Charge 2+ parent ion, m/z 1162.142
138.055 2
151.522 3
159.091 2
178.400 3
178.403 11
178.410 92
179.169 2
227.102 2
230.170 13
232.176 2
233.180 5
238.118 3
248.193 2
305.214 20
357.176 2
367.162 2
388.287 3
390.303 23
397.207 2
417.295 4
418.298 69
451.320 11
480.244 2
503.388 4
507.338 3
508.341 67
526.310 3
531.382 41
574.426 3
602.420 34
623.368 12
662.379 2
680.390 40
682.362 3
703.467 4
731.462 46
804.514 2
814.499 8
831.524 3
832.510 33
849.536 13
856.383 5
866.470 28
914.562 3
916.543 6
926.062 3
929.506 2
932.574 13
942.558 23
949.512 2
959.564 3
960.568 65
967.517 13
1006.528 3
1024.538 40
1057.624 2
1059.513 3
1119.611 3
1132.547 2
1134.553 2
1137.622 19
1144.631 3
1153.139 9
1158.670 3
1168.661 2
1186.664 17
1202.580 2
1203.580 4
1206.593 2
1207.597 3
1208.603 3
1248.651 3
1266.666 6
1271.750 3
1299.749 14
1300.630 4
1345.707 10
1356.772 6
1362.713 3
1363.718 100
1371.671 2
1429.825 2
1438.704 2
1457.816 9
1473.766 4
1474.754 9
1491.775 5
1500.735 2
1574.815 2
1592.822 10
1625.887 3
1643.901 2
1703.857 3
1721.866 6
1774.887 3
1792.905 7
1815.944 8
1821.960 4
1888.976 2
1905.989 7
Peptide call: (tmtpro)-ILAETQPELGTWGDGK(tmtpro) (0.99)
Modifications: a TMTpro tag on the N-terminus and a TMTpro tag on K16
Formula: C92[13C]14H169N21[15N]4O32
Calculated monoisotopic mass: 2322.2717 Da
Explained intensity: 79%
Backbone bonds with an ion: 15 of 15
Taxon: Homo sapiens
Observed mass: 2322.269 Da
Stretches of unproven order: none
Matched peaks:
159.091: imm(W)
227.102: internal-PE
305.214: cleaved tag
390.303: a1+
397.207: internal-PELG
418.298: b1+
451.320: y1+
503.388: a2+
508.341: y2+
531.382: b2+
574.426: a3+
602.420: b3+
623.368: y3+
662.379: y4-H2O+
680.390: y4+
682.362: y10++
703.467: a4+
731.462: b4+
804.514: a5+
814.499: b5-H2O+
832.510: b5+
866.470: y5+
932.574: a6+
942.558: b6-H2O+
949.512: y6-H2O+
960.568: b6+
967.517: y6+
1006.528: y7-H2O+
1024.538: y7+
1057.624: b7+
1119.611: y8-H2O+
1137.622: y8+
1153.139: prec-H2O++
1158.670: a8+
1168.661: b8-H2O+
1186.664: b8+
1248.651: y9-H2O+
1266.666: y9+
1271.750: a9+
1299.749: b9+
1345.707: y10-H2O+
1356.772: b10+
1363.718: y10+
1429.825: a11+
1457.816: b11+
1473.766: y11-H2O+
1474.754: y11-NH3+
1491.775: y11+
1574.815: y12-H2O+
1592.822: y12+
1625.887: b12-H2O+
1643.901: b12+
1703.857: y13-H2O+
1721.866: y13+
1774.887: y14-H2O+
1792.905: y14+
1815.944: b14+
1888.976: y15-NH3+
1905.989: y15+

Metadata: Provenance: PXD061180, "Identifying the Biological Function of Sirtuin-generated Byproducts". Derived from Homo sapiens. The digestion used trypsin. Mass spectrometer Orbitrap Fusion Lumos, fragmentation HCD.